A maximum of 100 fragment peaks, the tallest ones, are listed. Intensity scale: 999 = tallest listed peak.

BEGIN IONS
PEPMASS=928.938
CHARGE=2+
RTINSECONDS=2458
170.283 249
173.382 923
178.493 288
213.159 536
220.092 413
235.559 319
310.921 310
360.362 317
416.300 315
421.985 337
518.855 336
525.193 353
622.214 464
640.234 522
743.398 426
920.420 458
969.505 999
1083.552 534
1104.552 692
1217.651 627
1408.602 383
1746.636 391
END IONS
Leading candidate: VISLQTYANNIDSM[Oxidation]ASN
Match confidence: 85%
Other candidates: none close
Modified residues: oxidation on M14 | Formula: C77H125N21O30S | Calculated monoisotopic mass: 1855.8622 Da | Bonds covered: 5 of 16 | Observed mass: 1855.861 Da
Fragment matches: 1104.552 -> b10; 1217.651 -> b11; 213.159 -> b2; 640.234 -> y6; 622.214 -> y6-H2O; 920.420 -> parent-NH3^2+; 220.092 -> y2; 525.193 -> y5

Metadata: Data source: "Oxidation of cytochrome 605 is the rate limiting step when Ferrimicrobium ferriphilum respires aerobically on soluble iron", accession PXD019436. Sampled organism(s): Ferrimicrobium acidiphilum DSM 19497. Recorded for this sample: strain: DSM 19497; material: cells. The proteins were cleaved with trypsin. Fragmentation: HCD; instrument: Orbitrap Fusion.